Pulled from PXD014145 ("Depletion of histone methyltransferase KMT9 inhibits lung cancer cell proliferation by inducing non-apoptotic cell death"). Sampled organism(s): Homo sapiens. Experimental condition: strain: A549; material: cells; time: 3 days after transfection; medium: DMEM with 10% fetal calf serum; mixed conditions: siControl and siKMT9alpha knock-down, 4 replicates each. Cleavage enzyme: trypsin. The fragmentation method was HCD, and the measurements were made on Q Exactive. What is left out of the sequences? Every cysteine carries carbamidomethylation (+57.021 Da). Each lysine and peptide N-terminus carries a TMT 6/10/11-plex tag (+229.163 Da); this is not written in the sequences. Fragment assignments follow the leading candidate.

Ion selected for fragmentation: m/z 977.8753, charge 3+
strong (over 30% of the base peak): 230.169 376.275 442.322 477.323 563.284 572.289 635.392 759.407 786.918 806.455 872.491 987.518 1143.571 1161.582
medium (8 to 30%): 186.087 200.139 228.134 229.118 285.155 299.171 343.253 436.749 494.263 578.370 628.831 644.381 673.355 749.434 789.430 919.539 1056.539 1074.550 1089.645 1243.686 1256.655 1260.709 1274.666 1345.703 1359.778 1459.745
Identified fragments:
376.275: y1
477.323: y2
578.370: y3
635.392: y4
749.434: y5
806.455: y6
919.539: y7
1089.645: y9
1260.709: y11
1359.778: y12
343.253: b1
442.322: b2
644.381: b4
759.407: b5
872.491: b6
987.518: b7
1074.550: b8
1161.582: b9
1274.666: b10
1345.703: b11
1459.745: b12
789.430: y6-NH3
1243.686: y11-NH3
1056.539: b8-H2O
1143.571: b9-H2O
1256.655: b10-H2O
186.087: int. AN
200.139: int. NL-CO
228.134: int. NL
229.118: int. DL
285.155: int. GNL
299.171: int. LAN
230.169: whole tag
Top hit: LVSDDLDSSLANLVGNLGIGNGTTK (near certain)
Modified residues: only the fixed ones; Calculated monoisotopic mass: 2930.5966 Da; Mass error: +2.5 ppm; Bond coverage: 21 of 24; Protein match: Phosphatidylinositol-binding clathrin assembly protein (PICALM, Q13492); Taxon: Homo sapiens; Measured neutral mass: 2930.604 Da; Residues whose order the peaks leave open: S3-D4, G15-N16, L17-G18